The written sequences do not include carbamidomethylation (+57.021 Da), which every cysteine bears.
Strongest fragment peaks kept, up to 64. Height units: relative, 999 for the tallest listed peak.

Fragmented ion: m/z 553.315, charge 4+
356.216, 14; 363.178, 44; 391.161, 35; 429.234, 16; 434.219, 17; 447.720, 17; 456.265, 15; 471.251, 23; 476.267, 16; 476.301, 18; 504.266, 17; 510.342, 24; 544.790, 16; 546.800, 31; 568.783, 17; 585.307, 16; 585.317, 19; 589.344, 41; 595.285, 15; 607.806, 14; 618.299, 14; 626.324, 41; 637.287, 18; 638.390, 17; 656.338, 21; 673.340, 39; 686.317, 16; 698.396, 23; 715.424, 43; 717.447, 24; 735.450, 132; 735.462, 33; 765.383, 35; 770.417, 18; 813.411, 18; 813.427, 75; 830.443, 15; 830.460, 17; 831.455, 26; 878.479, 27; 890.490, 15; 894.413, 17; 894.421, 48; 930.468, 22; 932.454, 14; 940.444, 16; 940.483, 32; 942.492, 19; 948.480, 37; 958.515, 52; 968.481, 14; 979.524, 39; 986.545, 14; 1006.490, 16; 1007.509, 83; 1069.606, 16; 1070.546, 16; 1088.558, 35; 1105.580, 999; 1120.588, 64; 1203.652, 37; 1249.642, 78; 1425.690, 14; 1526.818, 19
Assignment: KYHHQAEILEIIPQHILK (90%)
Modified residues: none; Explained intensity: 20%; From protein: SRPBCC domain-containing protein (D1632_08890, A0A3M7LAE9); Location: 55-72; Neutral mass: 2209.231 Da
Fragment ions: y4 = 510.342 | y5 = 638.390 | y6 = 735.450 | b6 = 765.383 | b7 = 894.421 | b7++ = 447.720 | b8 = 1007.509 | b8++ = 504.266 | b9 = 1120.588 | b10 = 1249.642 | b11-NH3++ = 673.340

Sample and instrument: Taxon: Chryseobacterium nematophagum. Experimental condition: material: culture supernatant (secreted proteins); time: overnight culture; extract: TCA precipitation. The digest was prepared with trypsin. The experiment used timsTOF HT as its mass spectrometer.